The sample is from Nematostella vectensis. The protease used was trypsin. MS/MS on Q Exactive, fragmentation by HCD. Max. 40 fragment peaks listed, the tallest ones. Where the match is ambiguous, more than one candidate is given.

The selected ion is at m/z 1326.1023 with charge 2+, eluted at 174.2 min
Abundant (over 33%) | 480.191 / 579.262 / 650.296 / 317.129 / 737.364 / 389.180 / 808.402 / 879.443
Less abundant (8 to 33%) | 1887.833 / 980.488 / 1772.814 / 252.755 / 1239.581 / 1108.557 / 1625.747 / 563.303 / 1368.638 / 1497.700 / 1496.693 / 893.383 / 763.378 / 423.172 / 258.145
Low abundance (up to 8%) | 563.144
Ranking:
* [+43.0058]-LC[+57.0215]YVALDFEQEMETAASSSSLEK (0.90)
PTMs: carbamylation on the N-terminus and carbamidomethylation on C2
Chemical formula: C112H175N27O43S2
Calculated mass: 2650.1779 Da
Matched intensity: 71%
Cleavages seen: 10 of 22
Protein's organism: Nematostella vectensis
Observed mass: 2650.190 Da
Ions assigned: 480.19 = b3+, 579.26 = b4+, 650.30 = b5+, 317.13 = b2+, 737.36 = y7+, 808.40 = y8+, 879.44 = y9+, 980.49 = y10+, 563.30 = y5+, 763.38 = b6+, 423.17 = internal C[+57.0215]YV, 258.15 = y2-H2O+